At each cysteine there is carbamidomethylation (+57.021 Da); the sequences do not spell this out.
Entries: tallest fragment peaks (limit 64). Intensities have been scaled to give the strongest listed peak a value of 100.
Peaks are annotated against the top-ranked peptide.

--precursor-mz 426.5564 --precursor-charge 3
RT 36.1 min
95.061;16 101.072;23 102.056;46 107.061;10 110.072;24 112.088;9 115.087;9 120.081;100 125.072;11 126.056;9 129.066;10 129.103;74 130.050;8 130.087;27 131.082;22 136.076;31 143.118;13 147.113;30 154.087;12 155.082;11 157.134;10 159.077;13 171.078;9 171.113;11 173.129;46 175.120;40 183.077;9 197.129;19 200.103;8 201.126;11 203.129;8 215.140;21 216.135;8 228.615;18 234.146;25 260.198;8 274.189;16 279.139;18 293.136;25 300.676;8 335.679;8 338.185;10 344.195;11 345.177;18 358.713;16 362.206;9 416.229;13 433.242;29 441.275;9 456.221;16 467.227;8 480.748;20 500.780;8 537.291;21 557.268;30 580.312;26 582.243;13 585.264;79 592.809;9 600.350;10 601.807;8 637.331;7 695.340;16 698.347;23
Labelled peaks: 101.072 [Imm-Q]; 102.056 [Imm-E]; 112.088 [Imm-R-NH3]; 120.081 [Imm-F]; 129.103 [y(1)-H2O]; 130.087 [y(1)-NH3]; 147.113 [y(1)]; 216.135 [y(2)-H2O]; 228.615 [b(4)^2]; 234.146 [y(2)]; 293.136 [b(5)^2]; 344.195 [y(3)-H2O]; 345.177 [y(3)-NH3]; 362.206 [y(3)]; 433.242 [y(4)]; 456.221 [b(4)]; 557.268 [b(10)-H2O^2]; 580.312 [y(5)]; 585.264 [b(5)]; 698.347 [b(6)]
Top candidate: [Delta:H(2)C(2)]-ASRDEIFAQSK (85%)
Mods: an acetaldehyde adduct on the N-terminus
Theoretical neutral mass: 1276.6412 Da
Bond coverage: 7 of 10
Observed mass: 1276.647 Da

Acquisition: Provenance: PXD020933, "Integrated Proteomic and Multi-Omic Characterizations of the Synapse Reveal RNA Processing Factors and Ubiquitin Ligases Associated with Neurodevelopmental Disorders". Species in the dataset: Homo sapiens and Mus musculus. The study maps the composition of the excitatory synapse by proteomics of postsynaptic density (PSD) preparations from human iPSC-derived induced neurons and third-trimester fetal human cortex. It also maps the interactors of the neurodevelopmental disorder proteins CUL3 and DDX3X by immunoprecipitation from adult mouse cortex, with IgG as control. PSD fractionation (sucrose/Triton/deoxycholate) or antibody immunoprecipitation from cortex lysate; SDS-PAGE, gel slices trypsin-digested, peptides extracted, stage-tip desalting; nanoLC (EASY-nLC1200) on Q Exactive Plus Orbitrap. Sample details: material: cortex; genotype: wild type; treatment: immunoprecipitation with anti-CUL3; time: adult; extract: immunoprecipitate. The proteins underwent trypsin digestion. Fragmentation | HCD.